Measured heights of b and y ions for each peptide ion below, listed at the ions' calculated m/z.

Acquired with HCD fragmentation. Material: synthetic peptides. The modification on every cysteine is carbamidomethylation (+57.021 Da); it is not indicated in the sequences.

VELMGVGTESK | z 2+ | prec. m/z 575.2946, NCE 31
147.113 24 y1+
229.118 100 b2+
234.145 10 y2+
342.202 33 b3+
363.187 6 y3+
461.239 7 y9++
464.235 5 y4+
521.257 33 y5+
530.264 4 b5+
620.325 12 y6+
629.333 7 b6+
677.346 68 y7+
787.402 5 b8+
808.387 50 y8+
921.471 60 y9+
1050.514 10 y10+

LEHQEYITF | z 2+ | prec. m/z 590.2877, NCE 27
166.086 62 y1+
243.134 2 b2+
267.134 100 y2+
380.193 6 b3+
400.682 6 b6++
457.224 2 b7++
507.748 21 b8++
508.251 16 b4+
637.294 20 b5+
800.357 81 b6+
913.441 84 b7+
1014.489 22 b8+

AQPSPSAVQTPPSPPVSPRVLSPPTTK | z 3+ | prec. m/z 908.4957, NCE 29
147.113 6 y1+
200.103 2 b2+
248.160 5 y2+
297.156 100 b3+
446.261 4 y4+
481.241 18 b5+
543.314 26 y5+
630.346 6 y6+
689.906 4 y13++
738.433 42 y14++
830.475 40 y16++
879.001 6 y17++
1091.087 4 b22++
1122.123 41 y22++
1139.613 8 b23++
1182.684 3 y11+
1214.166 88 y24++
1248.622 3 b13+
1475.858 7 y14+
1659.943 14 y16+